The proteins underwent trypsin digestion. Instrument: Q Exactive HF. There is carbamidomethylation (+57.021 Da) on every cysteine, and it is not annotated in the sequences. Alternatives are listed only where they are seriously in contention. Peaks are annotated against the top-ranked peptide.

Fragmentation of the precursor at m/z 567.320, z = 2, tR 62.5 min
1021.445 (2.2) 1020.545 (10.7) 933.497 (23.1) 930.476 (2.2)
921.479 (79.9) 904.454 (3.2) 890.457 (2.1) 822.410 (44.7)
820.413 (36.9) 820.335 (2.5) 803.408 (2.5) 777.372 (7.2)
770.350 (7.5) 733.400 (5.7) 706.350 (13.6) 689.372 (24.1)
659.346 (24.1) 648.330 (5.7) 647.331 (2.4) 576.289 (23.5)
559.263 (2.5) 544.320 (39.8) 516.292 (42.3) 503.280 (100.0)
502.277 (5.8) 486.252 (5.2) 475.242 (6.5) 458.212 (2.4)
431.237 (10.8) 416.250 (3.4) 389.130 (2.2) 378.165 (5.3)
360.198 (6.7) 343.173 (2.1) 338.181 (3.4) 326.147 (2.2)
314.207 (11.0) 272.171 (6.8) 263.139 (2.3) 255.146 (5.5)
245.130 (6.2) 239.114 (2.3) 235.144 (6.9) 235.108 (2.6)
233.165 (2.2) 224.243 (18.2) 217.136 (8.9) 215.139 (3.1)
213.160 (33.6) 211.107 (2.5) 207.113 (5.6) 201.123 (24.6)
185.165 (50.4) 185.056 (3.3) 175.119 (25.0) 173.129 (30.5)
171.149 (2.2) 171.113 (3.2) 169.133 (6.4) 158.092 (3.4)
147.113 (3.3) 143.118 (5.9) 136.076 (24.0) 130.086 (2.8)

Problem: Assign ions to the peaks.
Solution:
175.12  y1
360.20  y3
431.24  y4
544.32  y5
659.35  y6
822.41  y7
921.48  y8
1020.55  y9
213.16  b2
158.09  y1-NH3
343.17  y3-NH3
904.45  y8-NH3
185.17  a2
235.14  int(VY-CO)
263.14  int(VY)
378.17  int(VYD)
136.08  immonium Y

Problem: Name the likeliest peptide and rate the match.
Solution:
  IVVYDLAGQR - confident